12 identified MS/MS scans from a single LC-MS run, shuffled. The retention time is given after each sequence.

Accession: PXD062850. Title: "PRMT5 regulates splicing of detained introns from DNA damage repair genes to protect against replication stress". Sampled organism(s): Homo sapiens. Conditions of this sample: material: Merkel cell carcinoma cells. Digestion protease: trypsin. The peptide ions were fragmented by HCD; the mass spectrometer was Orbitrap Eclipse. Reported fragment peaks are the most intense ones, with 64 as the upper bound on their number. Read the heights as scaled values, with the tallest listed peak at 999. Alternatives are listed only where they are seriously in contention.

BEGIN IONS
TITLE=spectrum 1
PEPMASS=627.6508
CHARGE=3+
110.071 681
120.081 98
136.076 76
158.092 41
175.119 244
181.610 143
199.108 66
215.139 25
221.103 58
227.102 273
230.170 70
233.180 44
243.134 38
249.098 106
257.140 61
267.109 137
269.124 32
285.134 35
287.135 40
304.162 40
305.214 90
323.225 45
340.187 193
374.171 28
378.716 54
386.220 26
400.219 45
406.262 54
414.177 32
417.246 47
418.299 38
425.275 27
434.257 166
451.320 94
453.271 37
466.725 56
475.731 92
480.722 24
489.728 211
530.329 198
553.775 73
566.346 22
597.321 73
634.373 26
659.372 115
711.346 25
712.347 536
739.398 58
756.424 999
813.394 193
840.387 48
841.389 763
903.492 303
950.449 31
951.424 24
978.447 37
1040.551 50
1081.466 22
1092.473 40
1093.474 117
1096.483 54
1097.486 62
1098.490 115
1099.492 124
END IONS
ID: (tmtpro)-EYDEHFPEIIER
Certainty: 0.99
Marked peaks: 110.07 -> imm H, 120.08 -> imm F, 136.08 -> imm Y, 158.09 -> y1-NH3, 175.12 -> y1, 199.11 -> int PE-CO, 215.14 -> int EI-CO, 227.10 -> int PE, 243.13 -> int EI, 249.10 -> int EH-H2O, 257.14 -> int HF-CO, 267.11 -> int EH, 285.13 -> int HF, 287.14 -> y2-NH3, 304.16 -> y2, 305.21 -> tag ion, 340.19 -> int PEI, 374.17 -> int FPE, 378.72 -> y6(2+), 400.22 -> y3-NH3, 406.26 -> a1, 414.18 -> int EHF, 417.25 -> y3, 434.26 -> b1, 453.27 -> int PEII, 480.72 -> b5-H2O(2+), 489.73 -> b5(2+), 530.33 -> y4, 597.32 -> b2, 659.37 -> y5, 712.35 -> b3, 739.40 -> y6-NH3, 756.42 -> y6, 813.39 -> a4, 841.39 -> b4, 903.49 -> y7, 950.45 -> a5, 978.45 -> b5, 1040.55 -> y8
RT (min): 33.7

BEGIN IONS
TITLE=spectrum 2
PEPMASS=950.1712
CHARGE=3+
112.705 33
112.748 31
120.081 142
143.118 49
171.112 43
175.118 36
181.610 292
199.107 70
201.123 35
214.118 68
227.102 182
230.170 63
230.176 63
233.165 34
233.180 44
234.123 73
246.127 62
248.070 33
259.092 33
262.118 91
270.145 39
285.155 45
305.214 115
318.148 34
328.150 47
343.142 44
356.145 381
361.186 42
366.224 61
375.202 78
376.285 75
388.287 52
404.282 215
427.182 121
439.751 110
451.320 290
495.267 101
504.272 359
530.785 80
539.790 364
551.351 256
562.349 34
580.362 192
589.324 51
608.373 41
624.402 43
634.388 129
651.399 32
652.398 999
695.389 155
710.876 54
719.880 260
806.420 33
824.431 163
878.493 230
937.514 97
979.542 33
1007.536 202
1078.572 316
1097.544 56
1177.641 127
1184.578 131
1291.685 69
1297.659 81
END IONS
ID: (tmtpro)-VFTPEEAVNFILSC(cam)LEDEK(tmtpro)
Certainty: 0.99
Marked peaks: 120.08 -> imm F, 143.12 -> int AV-CO, 171.11 -> int AV, 199.11 -> int TP, 201.12 -> int LS, 214.12 -> int VN, 227.10 -> int PE, 234.12 -> int NF-CO, 248.07 -> int SC(cam), 259.09 -> int EE, 262.12 -> int NF, 285.16 -> int AVN, 305.21 -> tag ion, 328.15 -> int TPE, 356.15 -> int PEE, 361.19 -> int VNF, 375.20 -> int NFI, 376.29 -> a1, 404.28 -> b1, 427.18 -> int PEEA, 451.32 -> y1, 551.35 -> b2, 562.35 -> y2-H2O, 580.36 -> y2, 624.40 -> a3, 634.39 -> b3-H2O, 652.40 -> b3, 695.39 -> y3, 806.42 -> y4-H2O, 824.43 -> y4, 878.49 -> b5, 937.51 -> y5, 979.54 -> a6, 1007.54 -> b6, 1078.57 -> b7, 1097.54 -> y6, 1177.64 -> b8, 1184.58 -> y7, 1291.69 -> b9, 1297.66 -> y8
RT (min): 86.1

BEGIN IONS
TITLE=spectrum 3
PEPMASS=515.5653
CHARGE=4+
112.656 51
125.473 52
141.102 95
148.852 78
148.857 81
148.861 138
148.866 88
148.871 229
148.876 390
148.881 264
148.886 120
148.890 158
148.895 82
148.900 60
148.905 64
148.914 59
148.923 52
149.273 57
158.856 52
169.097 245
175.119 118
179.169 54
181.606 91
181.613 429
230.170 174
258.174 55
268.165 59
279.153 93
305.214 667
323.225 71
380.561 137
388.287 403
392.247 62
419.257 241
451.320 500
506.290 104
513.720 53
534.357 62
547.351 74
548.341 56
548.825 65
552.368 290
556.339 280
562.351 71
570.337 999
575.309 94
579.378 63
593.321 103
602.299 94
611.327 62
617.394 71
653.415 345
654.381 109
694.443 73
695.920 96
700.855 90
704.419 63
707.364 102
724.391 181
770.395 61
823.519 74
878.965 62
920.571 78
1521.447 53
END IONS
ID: (tmtpro)-NSSNK(tmtpro)PAVTTK(tmtpro)
Certainty: 0.99
Marked peaks: 268.17 -> int PAV, 305.21 -> tag ion, 419.26 -> b1, 451.32 -> y1, 506.29 -> b2, 534.36 -> y2-H2O, 552.37 -> y2, 570.34 -> b5(2+), 575.31 -> b3-H2O, 593.32 -> b3, 653.42 -> y3, 654.38 -> b7(2+), 707.36 -> b4, 823.52 -> y5, 920.57 -> y6
RT (min): 13.5

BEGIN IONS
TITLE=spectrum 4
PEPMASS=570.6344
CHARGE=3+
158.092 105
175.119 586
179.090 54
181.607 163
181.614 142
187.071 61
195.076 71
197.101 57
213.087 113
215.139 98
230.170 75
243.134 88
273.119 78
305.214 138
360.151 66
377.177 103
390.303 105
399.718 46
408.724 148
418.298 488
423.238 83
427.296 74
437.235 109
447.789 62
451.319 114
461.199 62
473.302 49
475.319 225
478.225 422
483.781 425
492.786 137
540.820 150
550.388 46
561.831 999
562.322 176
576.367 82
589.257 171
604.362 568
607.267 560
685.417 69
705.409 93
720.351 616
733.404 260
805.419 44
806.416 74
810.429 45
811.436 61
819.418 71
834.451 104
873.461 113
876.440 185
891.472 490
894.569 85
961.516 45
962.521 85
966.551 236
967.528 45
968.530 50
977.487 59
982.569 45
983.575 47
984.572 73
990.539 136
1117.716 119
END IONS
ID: (tmtpro)-IGEETGVIETSDR
Certainty: 0.99
Marked peaks: 158.09 -> y1-NH3, 175.12 -> y1, 187.07 -> int GE, 215.14 -> int IE-CO, 243.13 -> int IE, 273.12 -> y2-NH3, 305.21 -> tag ion, 360.15 -> y3-NH3, 377.18 -> y3, 390.30 -> a1, 418.30 -> b1, 461.20 -> y4-NH3, 475.32 -> b2, 478.23 -> y4, 576.37 -> a3, 589.26 -> y5-H2O, 604.36 -> b3, 607.27 -> y5, 705.41 -> a4, 720.35 -> y6, 733.40 -> b4, 819.42 -> y7, 834.45 -> b5, 873.46 -> b6-H2O, 876.44 -> y8, 891.47 -> b6, 977.49 -> y9, 990.54 -> b7
RT (min): 22.9

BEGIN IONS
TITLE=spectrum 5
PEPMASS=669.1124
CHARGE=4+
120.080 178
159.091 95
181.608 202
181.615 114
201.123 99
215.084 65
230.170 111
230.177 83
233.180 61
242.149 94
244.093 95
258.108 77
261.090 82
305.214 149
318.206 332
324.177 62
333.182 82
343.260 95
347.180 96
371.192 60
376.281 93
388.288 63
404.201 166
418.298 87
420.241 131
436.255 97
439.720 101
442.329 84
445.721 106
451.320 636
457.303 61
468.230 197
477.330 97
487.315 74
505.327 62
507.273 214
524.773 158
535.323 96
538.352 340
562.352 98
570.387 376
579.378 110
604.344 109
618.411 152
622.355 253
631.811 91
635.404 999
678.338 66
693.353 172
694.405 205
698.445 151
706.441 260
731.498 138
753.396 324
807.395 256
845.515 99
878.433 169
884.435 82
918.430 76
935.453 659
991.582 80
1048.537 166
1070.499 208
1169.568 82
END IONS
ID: (tmtpro)-DSWNAGIMTVMSALSVAPSK(tmtpro)
Certainty: 0.99
Marked peaks: 159.09 -> imm W, 201.12 -> int TV, 242.15 -> int AGI, 305.21 -> tag ion, 318.21 -> y3(2+), 420.24 -> b1, 451.32 -> y1, 507.27 -> b2, 538.35 -> y2, 635.40 -> y3, 693.35 -> b3, 706.44 -> y4, 807.40 -> b4, 878.43 -> b5, 918.43 -> b6-NH3, 935.45 -> b6, 1048.54 -> b7
RT (min): 85.1

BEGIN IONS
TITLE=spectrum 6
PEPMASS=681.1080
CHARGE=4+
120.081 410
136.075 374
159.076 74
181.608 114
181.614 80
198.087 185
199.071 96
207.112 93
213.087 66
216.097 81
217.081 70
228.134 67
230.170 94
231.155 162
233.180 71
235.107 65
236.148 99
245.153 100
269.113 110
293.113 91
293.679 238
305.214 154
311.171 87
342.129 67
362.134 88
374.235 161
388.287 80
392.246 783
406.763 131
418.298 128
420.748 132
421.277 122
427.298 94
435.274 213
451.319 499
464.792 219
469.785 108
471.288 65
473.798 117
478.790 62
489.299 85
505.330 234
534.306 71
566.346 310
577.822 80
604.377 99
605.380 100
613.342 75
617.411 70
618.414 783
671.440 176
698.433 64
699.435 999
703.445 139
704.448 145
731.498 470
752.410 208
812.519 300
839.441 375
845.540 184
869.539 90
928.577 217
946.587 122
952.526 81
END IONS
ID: (tmtpro)-SPPLIGSESAYESFLSADDK(tmtpro)
Certainty: 0.99
Marked peaks: 120.08 -> imm F, 136.08 -> imm Y, 305.21 -> tag ion, 392.25 -> b1, 421.28 -> int PPLI, 451.32 -> y1, 471.29 -> b2-H2O, 489.30 -> b2, 566.35 -> y2, 671.44 -> a4, 699.44 -> b4, 752.41 -> y4, 812.52 -> b5, 839.44 -> y5, 869.54 -> b6, 952.53 -> y6
RT (min): 62.0

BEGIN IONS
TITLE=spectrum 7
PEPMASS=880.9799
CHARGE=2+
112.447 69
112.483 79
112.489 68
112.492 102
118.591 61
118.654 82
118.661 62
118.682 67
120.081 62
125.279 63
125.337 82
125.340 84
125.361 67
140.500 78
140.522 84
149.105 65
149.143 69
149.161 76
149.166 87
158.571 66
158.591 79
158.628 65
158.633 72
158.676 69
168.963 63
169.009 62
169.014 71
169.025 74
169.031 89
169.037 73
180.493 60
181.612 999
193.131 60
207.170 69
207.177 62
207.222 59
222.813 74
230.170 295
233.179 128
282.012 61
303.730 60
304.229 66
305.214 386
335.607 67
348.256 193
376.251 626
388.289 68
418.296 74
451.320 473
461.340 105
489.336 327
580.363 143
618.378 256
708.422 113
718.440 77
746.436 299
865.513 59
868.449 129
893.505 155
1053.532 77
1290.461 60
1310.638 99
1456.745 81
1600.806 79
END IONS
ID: (tmtpro)-AIEQFC(cam)QEK(tmtpro)
Certainty: 0.99
Marked peaks: 120.08 -> imm F, 305.21 -> tag ion, 348.26 -> a1, 376.25 -> b1, 451.32 -> y1, 461.34 -> a2, 489.34 -> b2, 580.36 -> y2, 618.38 -> b3, 708.42 -> y3, 718.44 -> a4, 746.44 -> b4, 865.51 -> a5, 868.45 -> y4, 893.51 -> b5, 1053.53 -> b6, 1310.64 -> b8
RT (min): 26.9

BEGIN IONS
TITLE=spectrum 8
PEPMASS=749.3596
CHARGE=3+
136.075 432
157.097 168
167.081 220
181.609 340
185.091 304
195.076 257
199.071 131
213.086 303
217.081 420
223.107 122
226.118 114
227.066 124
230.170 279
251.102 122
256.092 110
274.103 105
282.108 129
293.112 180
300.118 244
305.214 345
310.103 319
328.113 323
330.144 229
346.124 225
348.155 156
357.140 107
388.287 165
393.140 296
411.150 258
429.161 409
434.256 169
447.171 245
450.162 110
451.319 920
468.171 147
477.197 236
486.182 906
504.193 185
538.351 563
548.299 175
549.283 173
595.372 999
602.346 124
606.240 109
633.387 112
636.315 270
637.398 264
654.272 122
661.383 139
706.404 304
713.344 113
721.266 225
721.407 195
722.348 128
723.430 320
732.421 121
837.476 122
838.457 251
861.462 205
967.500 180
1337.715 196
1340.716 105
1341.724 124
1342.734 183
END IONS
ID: (ac)-STDTGVSLPSYEEDQGSK(tmtpro)
Certainty: 0.99
Marked peaks: 136.08 -> imm Y, 157.10 -> int GV, 167.08 -> int PS-H2O, 185.09 -> int PS, 199.07 -> int TD-H2O, 213.09 -> b2-H2O, 217.08 -> int TD, 223.11 -> int SY-CO, 251.10 -> int SY, 256.09 -> int DTG-H2O, 274.10 -> int DTG, 293.11 -> int YE, 305.21 -> tag ion, 328.11 -> b3-H2O, 330.14 -> int PSY-H2O, 346.12 -> b3, 348.16 -> int PSY, 429.16 -> b4-H2O, 447.17 -> b4, 451.32 -> y1, 477.20 -> int PSYE, 486.18 -> b5-H2O, 504.19 -> b5, 538.35 -> y2, 595.37 -> y3, 606.24 -> int PSYEE, 706.40 -> y4-NH3, 713.34 -> y10-H2O(2+), 721.27 -> int PSYEED, 722.35 -> y10(2+), 723.43 -> y4, 838.46 -> y5, 967.50 -> y6
RT (min): 30.8

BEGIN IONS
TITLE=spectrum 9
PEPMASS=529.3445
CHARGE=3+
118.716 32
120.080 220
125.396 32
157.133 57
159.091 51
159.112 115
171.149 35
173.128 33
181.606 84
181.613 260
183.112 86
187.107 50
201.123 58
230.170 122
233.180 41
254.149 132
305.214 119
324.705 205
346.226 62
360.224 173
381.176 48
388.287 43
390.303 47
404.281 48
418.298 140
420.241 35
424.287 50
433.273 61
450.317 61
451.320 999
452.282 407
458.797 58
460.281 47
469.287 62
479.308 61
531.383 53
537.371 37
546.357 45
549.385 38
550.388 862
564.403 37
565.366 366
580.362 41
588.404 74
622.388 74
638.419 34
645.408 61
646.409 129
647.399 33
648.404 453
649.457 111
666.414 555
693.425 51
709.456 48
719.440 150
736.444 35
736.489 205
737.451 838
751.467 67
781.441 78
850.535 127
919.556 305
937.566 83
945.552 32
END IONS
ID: (tmtpro)-FLTAISVVK(tmtpro)
Certainty: 0.99
Marked peaks: 120.08 -> imm F, 159.11 -> int SV-CO, 173.13 -> int IS-CO, 183.11 -> int IS-H2O, 187.11 -> int SV, 201.12 -> int IS, 305.21 -> tag ion, 424.29 -> a1, 451.32 -> y1, 452.28 -> b1, 537.37 -> a2, 550.39 -> y2, 565.37 -> b2, 638.42 -> a3, 648.40 -> b3-H2O, 649.46 -> y3, 666.41 -> b3, 709.46 -> a4, 719.44 -> b4-H2O, 736.49 -> y4, 737.45 -> b4, 850.54 -> b5, 919.56 -> b6-H2O, 937.57 -> b6
RT (min): 64.4

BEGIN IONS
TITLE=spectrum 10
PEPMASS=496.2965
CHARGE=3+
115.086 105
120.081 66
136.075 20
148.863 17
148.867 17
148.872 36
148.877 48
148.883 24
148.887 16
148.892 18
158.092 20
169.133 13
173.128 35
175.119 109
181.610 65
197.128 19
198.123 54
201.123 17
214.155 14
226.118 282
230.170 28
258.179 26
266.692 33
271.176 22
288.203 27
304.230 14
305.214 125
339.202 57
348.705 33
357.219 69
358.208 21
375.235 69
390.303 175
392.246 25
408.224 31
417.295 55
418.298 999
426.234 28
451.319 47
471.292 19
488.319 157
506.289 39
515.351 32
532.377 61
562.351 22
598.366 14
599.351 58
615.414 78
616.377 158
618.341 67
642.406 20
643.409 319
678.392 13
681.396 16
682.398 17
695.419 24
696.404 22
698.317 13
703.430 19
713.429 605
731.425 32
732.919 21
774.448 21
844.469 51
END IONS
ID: (tmtpro)-LPQMPQLSIR
Certainty: 0.99
Marked peaks: 158.09 -> y1-NH3, 173.13 -> int LS-CO, 175.12 -> y1, 198.12 -> int PQ-CO, 201.12 -> int LS, 226.12 -> int PQ, 271.18 -> y2-NH3, 288.20 -> y2, 305.21 -> tag ion, 339.20 -> int PQL, 348.71 -> y6-NH3(2+), 357.22 -> y6(2+), 358.21 -> y3-NH3, 375.24 -> y3, 390.30 -> a1, 418.30 -> b1, 426.23 -> int PQLS, 471.29 -> y4-NH3, 488.32 -> y4, 515.35 -> b2, 598.37 -> y5-H2O, 599.35 -> y5-NH3, 615.41 -> a3, 616.38 -> y5, 643.41 -> b3, 695.42 -> y6-H2O, 696.40 -> y6-NH3, 713.43 -> y6, 774.45 -> b4, 844.47 -> y7
RT (min): 52.1

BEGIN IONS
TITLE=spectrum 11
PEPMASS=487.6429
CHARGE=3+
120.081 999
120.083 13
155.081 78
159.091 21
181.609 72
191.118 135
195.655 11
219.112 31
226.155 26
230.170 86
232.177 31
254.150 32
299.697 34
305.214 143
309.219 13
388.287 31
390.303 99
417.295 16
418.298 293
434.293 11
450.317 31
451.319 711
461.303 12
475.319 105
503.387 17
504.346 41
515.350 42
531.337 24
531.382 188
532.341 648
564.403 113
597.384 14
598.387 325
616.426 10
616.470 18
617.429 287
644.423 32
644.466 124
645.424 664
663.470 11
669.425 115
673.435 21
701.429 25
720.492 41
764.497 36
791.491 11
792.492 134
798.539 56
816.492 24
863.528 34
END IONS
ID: (tmtpro)-IGGIFAFK(tmtpro)
Certainty: 0.99
Marked peaks: 120.08 -> imm F, 191.12 -> int FA-CO, 219.11 -> int FA, 299.70 -> y2(2+), 305.21 -> tag ion, 390.30 -> a1, 418.30 -> b1, 434.29 -> y1-NH3, 451.32 -> y1, 475.32 -> b2, 504.35 -> a3, 532.34 -> b3, 598.39 -> y2, 617.43 -> a4, 645.42 -> b4, 669.43 -> y3, 764.50 -> a5, 792.49 -> b5, 816.49 -> y4, 863.53 -> b6
RT (min): 62.9

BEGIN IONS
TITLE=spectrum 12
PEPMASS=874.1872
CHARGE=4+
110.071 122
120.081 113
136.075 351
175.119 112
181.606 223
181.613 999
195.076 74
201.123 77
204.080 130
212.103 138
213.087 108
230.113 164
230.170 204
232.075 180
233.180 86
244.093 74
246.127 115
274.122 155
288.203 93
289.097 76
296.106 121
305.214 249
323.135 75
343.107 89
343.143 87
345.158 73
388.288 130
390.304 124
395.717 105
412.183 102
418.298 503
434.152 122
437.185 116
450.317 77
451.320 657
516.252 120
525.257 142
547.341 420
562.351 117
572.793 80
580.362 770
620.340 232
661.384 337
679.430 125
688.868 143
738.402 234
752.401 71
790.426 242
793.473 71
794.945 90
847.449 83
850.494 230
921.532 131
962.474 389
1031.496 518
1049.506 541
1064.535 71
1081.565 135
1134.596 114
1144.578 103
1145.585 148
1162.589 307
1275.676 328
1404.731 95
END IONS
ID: (tmtpro)-LENEGDSLLQTQAC(cam)LC(cam)YIC(cam)AGNVEK(tmtpro)
Certainty: 0.99
Marked peaks: 136.08 -> imm Y, 201.12 -> int SL, 204.08 -> int AC(cam)-CO, 212.10 -> int QT-H2O, 230.11 -> int QT, 232.08 -> int AC(cam), 244.09 -> int EN, 246.13 -> int C(cam)L-CO, 274.12 -> int C(cam)L, 289.10 -> int C(cam)AG, 305.21 -> tag ion, 345.16 -> int AC(cam)L, 390.30 -> a1, 418.30 -> b1, 434.15 -> int C(cam)LC(cam), 437.19 -> int LC(cam)Y, 451.32 -> y1, 547.34 -> b2, 562.35 -> y2-H2O, 580.36 -> y2, 661.38 -> b3, 679.43 -> y3, 790.43 -> b4, 793.47 -> y4, 847.45 -> b5, 850.49 -> y5, 921.53 -> y6, 962.47 -> b6, 1031.50 -> b7-H2O, 1049.51 -> b7, 1064.54 -> y7-NH3, 1081.57 -> y7, 1134.60 -> a8, 1144.58 -> b8-H2O, 1162.59 -> b8, 1275.68 -> b9
RT (min): 60.6